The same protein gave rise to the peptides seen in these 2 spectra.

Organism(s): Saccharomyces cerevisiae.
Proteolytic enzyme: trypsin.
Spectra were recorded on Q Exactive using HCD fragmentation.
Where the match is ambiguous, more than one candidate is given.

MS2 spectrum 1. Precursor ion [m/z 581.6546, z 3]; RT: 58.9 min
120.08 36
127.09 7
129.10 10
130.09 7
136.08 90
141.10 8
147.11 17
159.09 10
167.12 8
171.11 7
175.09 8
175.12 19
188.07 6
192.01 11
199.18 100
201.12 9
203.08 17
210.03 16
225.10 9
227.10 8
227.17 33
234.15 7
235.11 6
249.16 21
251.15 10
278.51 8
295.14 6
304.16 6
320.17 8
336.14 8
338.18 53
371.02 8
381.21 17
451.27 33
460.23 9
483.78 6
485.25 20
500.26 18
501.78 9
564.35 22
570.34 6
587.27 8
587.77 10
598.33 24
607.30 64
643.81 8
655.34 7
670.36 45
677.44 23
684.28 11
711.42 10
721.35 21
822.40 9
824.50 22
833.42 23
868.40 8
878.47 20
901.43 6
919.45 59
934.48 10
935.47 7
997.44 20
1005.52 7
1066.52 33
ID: LLISHLFPTNPEFSK, probability 0.99
Peaks accounted for:
  120.08 imm. F
  129.10 y1-H2O
  130.09 y1-NH3
  147.11 y1
  199.18 a2
  201.12 int IS
  225.10 int SH
  227.10 int PE
  227.17 b2
  234.15 y2
  235.11 int FS
  251.15 int HL
  304.16 y5++
  320.17 int ISH-H2O
  338.18 int ISH
  381.21 y3
  451.27 int LISH
  460.23 y8++
  485.25 int SHLF
  564.35 b5
  607.30 y5
  677.44 b6
  721.35 y6
  822.40 y7
  824.50 b7
  901.43 y8-H2O
  919.45 y8
  1066.52 y9

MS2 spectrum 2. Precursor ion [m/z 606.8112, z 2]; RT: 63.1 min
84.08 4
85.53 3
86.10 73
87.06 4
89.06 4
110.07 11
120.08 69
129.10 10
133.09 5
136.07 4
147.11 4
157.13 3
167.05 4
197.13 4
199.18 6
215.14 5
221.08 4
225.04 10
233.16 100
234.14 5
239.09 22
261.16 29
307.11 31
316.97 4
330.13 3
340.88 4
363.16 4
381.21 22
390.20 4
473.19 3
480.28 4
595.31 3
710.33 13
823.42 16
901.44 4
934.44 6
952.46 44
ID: FIEIDDVFSK, probability 0.99
Peaks accounted for:
  84.08 imm. K-NH3
  86.10 imm. L/I
  120.08 imm. F
  129.10 y1-H2O
  147.11 y1
  233.16 a2
  234.14 y2
  261.16 b2
  330.13 int DDV
  381.21 y3
  390.20 b3
  473.19 int EIDD
  480.28 y4
  595.31 y5
  710.33 y6
  823.42 y7
  934.44 y8-H2O
  952.46 y8

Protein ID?
GTPase-activating protein BEM2/IPL2 (BEM2, P39960).